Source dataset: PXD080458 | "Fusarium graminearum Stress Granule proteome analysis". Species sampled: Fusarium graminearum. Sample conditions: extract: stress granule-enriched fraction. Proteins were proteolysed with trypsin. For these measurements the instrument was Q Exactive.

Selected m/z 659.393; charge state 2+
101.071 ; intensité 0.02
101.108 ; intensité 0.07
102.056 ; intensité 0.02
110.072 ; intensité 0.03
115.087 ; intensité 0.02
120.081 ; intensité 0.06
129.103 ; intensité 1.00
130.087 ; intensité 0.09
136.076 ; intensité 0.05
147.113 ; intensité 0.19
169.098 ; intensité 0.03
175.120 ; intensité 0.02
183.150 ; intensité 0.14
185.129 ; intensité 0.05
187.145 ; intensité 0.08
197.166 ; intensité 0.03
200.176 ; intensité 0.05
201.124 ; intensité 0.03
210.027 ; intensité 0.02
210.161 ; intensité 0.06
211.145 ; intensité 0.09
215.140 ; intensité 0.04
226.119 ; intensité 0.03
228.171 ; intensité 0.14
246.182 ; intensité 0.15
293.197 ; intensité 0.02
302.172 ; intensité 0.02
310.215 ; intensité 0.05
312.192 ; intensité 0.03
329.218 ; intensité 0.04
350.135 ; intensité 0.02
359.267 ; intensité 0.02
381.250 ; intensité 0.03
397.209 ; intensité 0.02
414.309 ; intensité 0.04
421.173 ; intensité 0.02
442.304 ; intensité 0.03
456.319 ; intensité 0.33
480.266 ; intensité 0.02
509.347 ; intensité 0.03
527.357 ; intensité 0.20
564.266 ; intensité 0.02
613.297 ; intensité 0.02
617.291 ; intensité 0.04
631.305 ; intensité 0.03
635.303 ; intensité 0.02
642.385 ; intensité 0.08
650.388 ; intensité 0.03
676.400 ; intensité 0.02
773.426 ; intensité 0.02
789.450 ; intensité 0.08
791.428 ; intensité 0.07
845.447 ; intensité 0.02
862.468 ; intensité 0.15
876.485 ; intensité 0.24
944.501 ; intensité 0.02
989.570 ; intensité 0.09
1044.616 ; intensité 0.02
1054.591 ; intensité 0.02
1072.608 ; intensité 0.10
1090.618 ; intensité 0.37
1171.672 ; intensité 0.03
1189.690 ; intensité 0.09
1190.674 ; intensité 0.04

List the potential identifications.
  KVTLSFDAPLVK (99%)

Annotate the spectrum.
- 101.11: a1+
- 120.08: F immonium
- 129.10: y1-H2O+
- 130.09: y1-NH3+
- 147.11: y1+
- 169.10: internal AP
- 187.15: internal TL-CO
- 200.18: a2+
- 201.12: internal VT
- 210.16: b2-H2O+
- 211.15: b2-NH3+
- 215.14: internal TL
- 228.17: b2+
- 246.18: y2+
- 302.17: internal TLS
- 310.22: internal PLV
- 312.19: b3-NH3+
- 329.22: b3+
- 350.14: internal SFD
- 359.27: y3+
- 381.25: internal APLV
- 397.21: internal DAPL
- 414.31: a4+
- 421.17: internal SFDA
- 442.30: b4+
- 456.32: y4+
- 480.27: b9++
- 527.36: y5+
- 642.39: y6+
- 650.39: parent-H2O++
- 676.40: b6+
- 773.43: b7-H2O+
- 789.45: y7+
- 791.43: b7+
- 845.45: b8-NH3+
- 862.47: b8+
- 876.49: y8+
- 989.57: y9+
- 1044.62: a10+
- 1054.59: b10-H2O+
- 1072.61: b10+
- 1090.62: y10+
- 1171.67: b11+
- 1189.69: y11+

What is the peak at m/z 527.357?
m/z 527.357 is assigned as y5+, that is, the last 5 residues (APLVK), charge 1+.

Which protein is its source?
Uncharacterized protein (FUG_LOCUS350141, A0A2H3FU98, Gibberella zeae), residues 184 to 195.

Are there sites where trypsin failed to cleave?
1, located after K1.

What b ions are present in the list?
b2, b3, b4, b6, b7, b8, b9, b10 and b11.